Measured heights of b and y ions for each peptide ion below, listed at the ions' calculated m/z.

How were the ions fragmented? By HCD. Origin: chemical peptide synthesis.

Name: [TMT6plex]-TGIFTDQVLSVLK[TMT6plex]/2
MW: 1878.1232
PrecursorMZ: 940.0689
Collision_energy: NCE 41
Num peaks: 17
331.218 42 b1
376.276 100 y1
388.239 85 b2
489.360 54 y2
501.323 76 b3
588.428 19 y3
648.392 29 b4
675.460 32 y4
749.440 11 b5
788.544 22 y5
864.466 52 b6
887.613 5 y6
992.525 28 b7
1015.671 5 y7
1091.593 12 b8
1204.677 4 b9
1291.710 2 b10

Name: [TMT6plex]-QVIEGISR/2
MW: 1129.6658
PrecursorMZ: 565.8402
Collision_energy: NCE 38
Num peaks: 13
175.119 87 y1
262.151 13 y2
358.229 100 b1
375.235 3 y3
432.257 91 y4
457.297 71 b2
561.299 21 y5
570.381 49 b3
674.383 37 y6
699.424 51 b4
756.445 93 b5
773.452 52 y7
869.529 26 b6

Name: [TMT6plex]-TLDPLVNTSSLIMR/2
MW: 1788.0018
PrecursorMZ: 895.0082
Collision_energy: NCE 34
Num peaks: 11
175.119 10 y1
331.218 14 b1
444.302 10 b2
559.329 100 b3
769.466 7 b5
868.534 10 b6
921.482 7 y8
1020.551 5 y9
1230.688 79 y11
1345.714 7 y12
1458.798 5 y13

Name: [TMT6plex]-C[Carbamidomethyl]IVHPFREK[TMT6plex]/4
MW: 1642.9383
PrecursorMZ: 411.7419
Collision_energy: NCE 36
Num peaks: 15
302.518 3 y5 3+
331.213 3 y3 2+
348.205 3 y6 3+
370.210 2 b4 2+
376.276 9 y1
390.201 49 b1
453.274 100 y5 2+
503.285 53 b2
505.318 18 y2
521.803 21 y6 2+
571.338 4 y7 2+
602.353 37 b3
627.880 2 y8 2+
739.412 2 b4
905.541 3 y5

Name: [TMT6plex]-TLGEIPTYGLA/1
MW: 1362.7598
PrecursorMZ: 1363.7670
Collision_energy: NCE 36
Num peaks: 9
331.218 12 b1
444.302 8 b2
501.323 17 b3
621.324 3 y6
630.366 100 b4
743.450 22 b5
840.503 2 b6
941.551 3 b7
1161.635 2 b9